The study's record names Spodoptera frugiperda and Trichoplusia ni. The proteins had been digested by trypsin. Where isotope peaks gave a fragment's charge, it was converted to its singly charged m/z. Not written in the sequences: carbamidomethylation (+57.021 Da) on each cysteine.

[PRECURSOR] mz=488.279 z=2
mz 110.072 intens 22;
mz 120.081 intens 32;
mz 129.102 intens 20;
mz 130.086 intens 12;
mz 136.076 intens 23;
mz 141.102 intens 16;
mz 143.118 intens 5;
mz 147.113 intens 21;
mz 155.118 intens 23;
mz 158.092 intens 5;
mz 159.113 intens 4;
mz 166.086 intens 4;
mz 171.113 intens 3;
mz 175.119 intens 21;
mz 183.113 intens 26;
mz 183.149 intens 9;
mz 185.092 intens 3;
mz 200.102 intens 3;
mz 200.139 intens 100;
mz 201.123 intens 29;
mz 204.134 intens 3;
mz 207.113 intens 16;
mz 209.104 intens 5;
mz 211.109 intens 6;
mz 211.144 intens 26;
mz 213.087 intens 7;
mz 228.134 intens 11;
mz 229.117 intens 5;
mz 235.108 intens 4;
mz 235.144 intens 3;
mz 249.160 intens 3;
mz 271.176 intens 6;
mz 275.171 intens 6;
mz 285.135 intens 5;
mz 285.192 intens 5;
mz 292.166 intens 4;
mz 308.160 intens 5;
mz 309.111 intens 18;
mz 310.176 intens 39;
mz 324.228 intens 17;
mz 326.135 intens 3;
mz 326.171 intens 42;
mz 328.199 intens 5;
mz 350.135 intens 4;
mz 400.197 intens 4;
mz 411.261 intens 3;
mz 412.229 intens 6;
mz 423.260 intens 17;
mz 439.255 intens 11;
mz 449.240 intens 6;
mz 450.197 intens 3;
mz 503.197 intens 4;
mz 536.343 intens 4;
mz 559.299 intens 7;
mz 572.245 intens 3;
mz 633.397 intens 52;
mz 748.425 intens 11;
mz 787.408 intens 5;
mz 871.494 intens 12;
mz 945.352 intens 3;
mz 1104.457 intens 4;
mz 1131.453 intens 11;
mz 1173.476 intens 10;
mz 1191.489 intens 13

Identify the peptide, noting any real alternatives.
NIDPLIYK
Reliability: confident, 99%

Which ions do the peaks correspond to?
129.102 y1-H2O, 130.086 y1-NH3, 136.076 imm(Y), 147.113 y1, 200.139 a2, 211.109 b2-NH3, 228.134 b2, 292.166 y2-H2O, 310.176 y2, 324.228 int. PLI, 326.135 b3-NH3, 326.171 int. IDP, 423.260 y3, 439.255 int. IDPL, 536.343 y4, 633.397 y5, 748.425 y6